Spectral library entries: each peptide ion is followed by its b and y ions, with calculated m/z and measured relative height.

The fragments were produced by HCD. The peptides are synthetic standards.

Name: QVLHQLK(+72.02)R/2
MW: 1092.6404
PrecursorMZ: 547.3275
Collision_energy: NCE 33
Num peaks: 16
175.12 35 y1+
228.13 28 b2+
341.22 9 b3+
375.24 14 y2+
377.22 71 y5++
433.76 30 y6++
460.27 4 b7++
478.28 5 b4+
483.30 8 y7++
488.32 31 y3+
606.34 4 b5+
616.38 91 y4+
719.42 6 b6+
753.44 100 y5+
866.52 91 y6+
965.59 8 y7+

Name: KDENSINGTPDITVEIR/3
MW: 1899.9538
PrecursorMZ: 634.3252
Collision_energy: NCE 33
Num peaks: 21
175.12 35 y1+
244.13 6 b2+
288.20 30 y2+
373.17 3 b3+
417.25 12 y3+
429.70 9 b8++
471.77 28 y8++
487.21 3 b4+
516.31 24 y4+
574.25 16 b5+
617.36 51 y5+
687.33 17 b6+
730.45 48 y6+
801.37 7 b7+
845.47 35 y7+
858.40 10 b8+
942.53 100 y8+
959.44 15 b9+
1100.59 3 y10+
1171.52 4 b11+
1214.64 4 y11+

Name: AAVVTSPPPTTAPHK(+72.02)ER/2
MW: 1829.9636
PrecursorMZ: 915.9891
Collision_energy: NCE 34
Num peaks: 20
143.08 4 b2+
175.12 6 y1+
242.15 28 b3+
341.22 7 b4+
442.27 3 b5+
504.28 2 y3+
529.30 1 b6+
554.79 12 y9++
603.32 43 y10++
651.84 50 y11++
738.39 18 y5+
809.43 5 y6+
910.47 5 y7+
1011.52 3 y8+
1108.57 27 y9+
1205.63 39 y10+
1302.68 100 y11+
1389.71 23 y12+
1490.76 25 y13+
1589.83 2 y14+